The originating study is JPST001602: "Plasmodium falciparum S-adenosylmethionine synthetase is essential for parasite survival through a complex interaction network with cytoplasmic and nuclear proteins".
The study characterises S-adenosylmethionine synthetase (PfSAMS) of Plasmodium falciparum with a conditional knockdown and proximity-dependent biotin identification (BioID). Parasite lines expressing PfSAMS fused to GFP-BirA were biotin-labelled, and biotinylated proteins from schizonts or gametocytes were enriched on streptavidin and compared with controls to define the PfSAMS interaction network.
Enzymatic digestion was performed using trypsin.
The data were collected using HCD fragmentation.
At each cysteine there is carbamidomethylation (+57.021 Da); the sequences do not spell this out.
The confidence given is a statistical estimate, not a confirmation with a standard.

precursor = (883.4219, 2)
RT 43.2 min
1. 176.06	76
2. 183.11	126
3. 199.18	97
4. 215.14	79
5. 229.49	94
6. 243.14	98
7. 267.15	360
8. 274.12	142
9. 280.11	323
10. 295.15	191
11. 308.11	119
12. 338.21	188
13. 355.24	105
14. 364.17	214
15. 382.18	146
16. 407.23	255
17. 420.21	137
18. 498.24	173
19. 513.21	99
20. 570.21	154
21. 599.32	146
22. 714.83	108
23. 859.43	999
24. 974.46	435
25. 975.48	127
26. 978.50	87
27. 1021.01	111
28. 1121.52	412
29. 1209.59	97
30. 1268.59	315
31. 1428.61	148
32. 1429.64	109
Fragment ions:
y7: 859.43
y8: 974.46
y9: 1121.52
internal-FF-CO: 267.15
internal-CF-CO: 280.11
y10: 1268.59
internal-FF: 295.15
b3: 338.21
b4: 498.24
internal-CFFD: 570.21
y11: 1428.61
y5: 599.32
internal-IC: 274.12
internal-CF: 308.11
y11++: 714.83
internal-DPYH: 513.21
Candidate sequences:
- (-17.03)-QIICFFDPYHDSIK: highly likely
Formula: C83H116N18O23S
Precursor error: +6.3 ppm
Explained intensity: 69%
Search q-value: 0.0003
Order not shown by the fragments: Q1-I3, P8-Y9, H10-K14